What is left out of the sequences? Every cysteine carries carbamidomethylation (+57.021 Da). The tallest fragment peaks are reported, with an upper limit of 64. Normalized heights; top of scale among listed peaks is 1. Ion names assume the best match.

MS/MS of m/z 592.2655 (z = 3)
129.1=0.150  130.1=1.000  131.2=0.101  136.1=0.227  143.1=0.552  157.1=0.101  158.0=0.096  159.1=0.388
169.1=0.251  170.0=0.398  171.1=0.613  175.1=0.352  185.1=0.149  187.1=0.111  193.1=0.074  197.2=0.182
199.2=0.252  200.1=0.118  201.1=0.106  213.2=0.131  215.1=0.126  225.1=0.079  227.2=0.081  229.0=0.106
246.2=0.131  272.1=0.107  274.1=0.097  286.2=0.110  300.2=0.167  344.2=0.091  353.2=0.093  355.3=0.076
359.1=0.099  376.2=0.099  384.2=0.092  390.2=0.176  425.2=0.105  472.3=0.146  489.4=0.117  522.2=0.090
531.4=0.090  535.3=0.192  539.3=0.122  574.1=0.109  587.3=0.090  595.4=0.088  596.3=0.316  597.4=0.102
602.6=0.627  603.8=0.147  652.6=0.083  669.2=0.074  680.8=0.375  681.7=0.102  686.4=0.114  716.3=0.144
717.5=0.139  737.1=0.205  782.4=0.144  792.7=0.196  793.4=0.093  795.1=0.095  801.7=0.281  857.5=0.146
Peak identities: immonium Y = 136.1; y1-18 = 157.1; immonium W = 159.1; a2 = 171.1; y1 = 175.1; b2 = 199.2; y2-17 = 272.1; b3 = 286.2; y3 = 376.2; b4 = 472.3; y4 = 539.3; y5 = 596.3; y5 M+1 = 597.4; y10^2+ = 652.6; y6 = 782.4
Proposed peptide: VVSWYDNEWGYSNR
Estimated probability: 0.99
Modifications: none; Molecular formula: C81H107N21O25; Calculated monoisotopic mass: 1773.7747 Da; Matched intensity: 27%; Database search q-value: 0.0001; Organism: Mycolicibacterium smegmatis; Neutral mass: 1773.775 Da

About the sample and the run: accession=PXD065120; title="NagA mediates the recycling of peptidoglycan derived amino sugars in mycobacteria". The sample was sourced from Mycolicibacterium smegmatis. Sample details: material: whole cells; medium: Middlebrook 7H9; time: mid-exponential phase (OD600 0.8); genotype: wild type. enzyme=trypsin. The instrument in this experiment was Orbitrap Fusion. Fragment tolerance: 0.5 m/z.